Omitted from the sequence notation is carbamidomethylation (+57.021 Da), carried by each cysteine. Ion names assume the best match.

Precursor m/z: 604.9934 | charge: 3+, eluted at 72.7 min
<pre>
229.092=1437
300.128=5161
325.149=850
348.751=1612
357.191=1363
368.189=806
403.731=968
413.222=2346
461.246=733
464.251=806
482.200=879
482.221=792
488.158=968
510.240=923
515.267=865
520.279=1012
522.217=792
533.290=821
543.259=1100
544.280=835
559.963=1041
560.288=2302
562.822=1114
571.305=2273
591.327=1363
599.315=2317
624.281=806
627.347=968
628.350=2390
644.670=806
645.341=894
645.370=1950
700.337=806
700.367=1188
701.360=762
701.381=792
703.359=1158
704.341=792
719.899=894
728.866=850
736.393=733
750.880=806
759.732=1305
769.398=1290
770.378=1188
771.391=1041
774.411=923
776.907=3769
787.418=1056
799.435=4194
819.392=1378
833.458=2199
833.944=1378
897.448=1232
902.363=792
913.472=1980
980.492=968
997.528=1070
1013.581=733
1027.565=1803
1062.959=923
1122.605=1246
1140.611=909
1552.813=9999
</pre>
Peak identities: 700.37 = y5, 799.44 = y6 +V, 913.47 = y7 +N, 1140.61 = y9 +NL, 627.35 = y10^2+ +L, 719.90 = y12^2+ +NA, 1552.81 = y13 +N, 776.91 = y13^2+, 833.46 = y14^2+ +L, 560.29 = b5, 787.42 = b7 +LN, 833.94 = b14^2+, 1122.61 = y9-H2O, 357.19 = b3-H2O, 543.26 = b5-NH3, 769.40 = b7-H2O, 770.38 = b7-NH3, 997.53 = b9-NH3, 599.32 = precursor-NH3^3+, 229.09 = int NN
Assignment: FLNNALNLNVDFYKK, probability 99%
Modified residues: none; Formula: C85H129N21O23; Calculated mass: 1811.9570 Da; Error: +0.7 ppm; Explained intensity: 45%; Bond coverage: 10 of 14; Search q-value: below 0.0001; Protein match: TonB-linked outer membrane protein, SusC/RagA family (SAMN05444388_10926, A0A1M5RVJ0); Observed mass: 1811.958 Da

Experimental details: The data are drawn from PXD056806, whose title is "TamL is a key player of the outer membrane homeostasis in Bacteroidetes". The sample originates from Flavobacterium johnsoniae. Experimental condition: medium: CYE medium. Digest: trypsin. The data come from timsTOF Pro.